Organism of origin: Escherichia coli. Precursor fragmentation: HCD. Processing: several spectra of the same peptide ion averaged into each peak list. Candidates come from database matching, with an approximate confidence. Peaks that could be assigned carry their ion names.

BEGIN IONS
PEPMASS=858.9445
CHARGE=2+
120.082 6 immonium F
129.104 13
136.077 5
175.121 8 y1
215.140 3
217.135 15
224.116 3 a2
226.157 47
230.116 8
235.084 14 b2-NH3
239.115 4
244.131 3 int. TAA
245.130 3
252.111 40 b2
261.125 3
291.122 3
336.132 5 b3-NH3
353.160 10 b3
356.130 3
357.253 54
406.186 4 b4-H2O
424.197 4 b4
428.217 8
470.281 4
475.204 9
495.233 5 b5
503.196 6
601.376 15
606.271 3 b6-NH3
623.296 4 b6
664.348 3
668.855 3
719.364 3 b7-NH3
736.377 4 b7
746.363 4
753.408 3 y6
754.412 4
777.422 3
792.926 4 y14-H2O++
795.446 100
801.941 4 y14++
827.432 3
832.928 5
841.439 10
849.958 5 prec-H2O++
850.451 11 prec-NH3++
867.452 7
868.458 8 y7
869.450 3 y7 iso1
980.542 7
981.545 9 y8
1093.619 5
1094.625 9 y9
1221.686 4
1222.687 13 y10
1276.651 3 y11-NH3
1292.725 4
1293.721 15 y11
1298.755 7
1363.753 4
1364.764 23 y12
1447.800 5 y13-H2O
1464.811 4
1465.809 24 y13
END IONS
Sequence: NHTAAQLIN(deam)GFNFLR 0.95
Formula: C77H117N23O22
Share of listed intensity explained: 40%
Protein's organism: Escherichia coli
Order not shown by the fragments: G10-L14